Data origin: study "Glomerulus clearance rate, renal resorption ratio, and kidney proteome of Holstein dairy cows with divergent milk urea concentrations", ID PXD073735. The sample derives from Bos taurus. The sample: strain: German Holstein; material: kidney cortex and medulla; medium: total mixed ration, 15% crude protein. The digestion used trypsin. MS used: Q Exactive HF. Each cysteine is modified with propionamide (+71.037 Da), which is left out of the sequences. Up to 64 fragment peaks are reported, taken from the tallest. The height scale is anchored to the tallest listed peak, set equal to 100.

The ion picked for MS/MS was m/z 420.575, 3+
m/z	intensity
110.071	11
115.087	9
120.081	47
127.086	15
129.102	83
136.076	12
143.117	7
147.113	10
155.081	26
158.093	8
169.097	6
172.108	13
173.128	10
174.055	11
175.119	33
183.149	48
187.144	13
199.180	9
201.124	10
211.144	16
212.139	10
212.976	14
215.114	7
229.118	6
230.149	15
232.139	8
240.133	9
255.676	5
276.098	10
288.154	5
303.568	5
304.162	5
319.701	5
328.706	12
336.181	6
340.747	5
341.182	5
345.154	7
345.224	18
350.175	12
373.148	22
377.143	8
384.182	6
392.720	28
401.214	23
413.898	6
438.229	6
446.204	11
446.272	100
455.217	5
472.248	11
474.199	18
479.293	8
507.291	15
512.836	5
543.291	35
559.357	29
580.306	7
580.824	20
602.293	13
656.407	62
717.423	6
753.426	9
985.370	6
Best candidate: GPLPAAPLAAPER
Estimated probability: 0.99
Modifications: none
Calculated mass: 1258.7034 Da
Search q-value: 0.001
Organism: Bos taurus
Precursor neutral mass: 1258.703 Da
Stretches of unproven order: G1-P2, L3-A6, P7-L8
Assigned peaks:
110.071	11	n/a
115.087	9	n/a
120.081	47	n/a
127.086	15	a2
129.102	83	n/a
136.076	12	n/a
143.117	7	n/a
147.113	10	n/a
155.081	26	b2
158.093	8	y1-NH3
169.097	6	n/a
172.108	13	n/a
173.128	10	n/a
174.055	11	n/a
175.119	33	y1
183.149	48	n/a
187.144	13	n/a
199.180	9	n/a
201.124	10	n/a
211.144	16	n/a
212.139	10	n/a
212.976	14	n/a
215.114	7	n/a
229.118	6	n/a
230.149	15	n/a
232.139	8	n/a
240.133	9	n/a
255.676	5	n/a
276.098	10	n/a
288.154	5	n/a
303.568	5	n/a
304.162	5	y2
319.701	5	n/a
328.706	12	n/a
336.181	6	n/a
340.747	5	n/a
341.182	5	n/a
345.154	7	n/a
345.224	18	n/a
350.175	12	n/a
373.148	22	n/a
377.143	8	n/a
384.182	6	n/a
392.720	28	n/a
401.214	23	y3
413.898	6	n/a
438.229	6	n/a
446.204	11	n/a
446.272	100	n/a
455.217	5	n/a
472.248	11	y4
474.199	18	n/a
479.293	8	a6
507.291	15	b6
512.836	5	n/a
543.291	35	y5
559.357	29	n/a
580.306	7	n/a
580.824	20	n/a
602.293	13	n/a
656.407	62	n/a
717.423	6	b8
753.426	9	y7
985.370	6	n/a